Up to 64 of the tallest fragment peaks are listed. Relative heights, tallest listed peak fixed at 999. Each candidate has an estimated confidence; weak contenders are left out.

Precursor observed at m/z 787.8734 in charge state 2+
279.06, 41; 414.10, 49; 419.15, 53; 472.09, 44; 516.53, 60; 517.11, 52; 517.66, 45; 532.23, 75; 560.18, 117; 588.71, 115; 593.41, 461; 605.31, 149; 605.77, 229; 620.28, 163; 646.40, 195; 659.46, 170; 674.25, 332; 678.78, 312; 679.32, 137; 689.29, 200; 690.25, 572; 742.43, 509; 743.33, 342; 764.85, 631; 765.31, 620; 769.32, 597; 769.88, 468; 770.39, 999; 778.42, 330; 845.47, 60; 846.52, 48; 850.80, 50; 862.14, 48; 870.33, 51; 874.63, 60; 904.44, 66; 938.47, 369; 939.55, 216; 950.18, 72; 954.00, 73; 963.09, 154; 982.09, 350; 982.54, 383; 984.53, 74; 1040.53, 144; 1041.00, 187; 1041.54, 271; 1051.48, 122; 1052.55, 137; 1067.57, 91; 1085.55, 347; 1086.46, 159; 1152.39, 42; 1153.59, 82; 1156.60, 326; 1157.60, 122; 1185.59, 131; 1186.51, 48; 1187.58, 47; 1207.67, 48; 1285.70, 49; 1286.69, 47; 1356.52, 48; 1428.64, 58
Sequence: SMAEAFYEELKEK
Reliability: probable, 90%
Calculated mass: 1573.7334 Da | Protein match: FACT complex subunit POB3 (POB3, Q04636) | Taxon: Saccharomyces cerevisiae
Fragment annotation: [(419.15, "b4"), (472.09, "b5-H2O"), (517.11, "y4"), (646.40, "y5"), (678.78, "y11(2+)"), (778.42, "precursor-H2O(2+)"), (938.47, "y7"), (939.55, "y7 M+1"), (1040.53, "b9-H2O"), (1067.57, "y8-H2O"), (1085.55, "y8"), (1086.46, "y8 M+1"), (1153.59, "b10-H2O"), (1156.60, "y9"), (1157.60, "y9 M+1"), (1285.70, "y10"), (1286.69, "y10 M+1"), (1356.52, "y11"), (1428.64, "b12")]

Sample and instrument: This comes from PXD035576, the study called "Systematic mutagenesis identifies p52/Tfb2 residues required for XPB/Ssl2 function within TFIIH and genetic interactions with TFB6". Sample: Saccharomyces cerevisiae. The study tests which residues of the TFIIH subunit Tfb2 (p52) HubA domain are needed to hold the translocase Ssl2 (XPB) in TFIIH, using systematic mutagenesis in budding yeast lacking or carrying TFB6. The sample: material: Rad3-protein A immunoprecipitate (TFIIH) from whole-cell extract; medium: CSM minus leucine; extract: IgG pull-down, TEV elution, trypsin digest. Peptides were produced with trypsin as the protease. Note that the instrument was Orbitrap Eclipse. Low-resolution MS/MS; allow 0.5 m/z on fragment masses.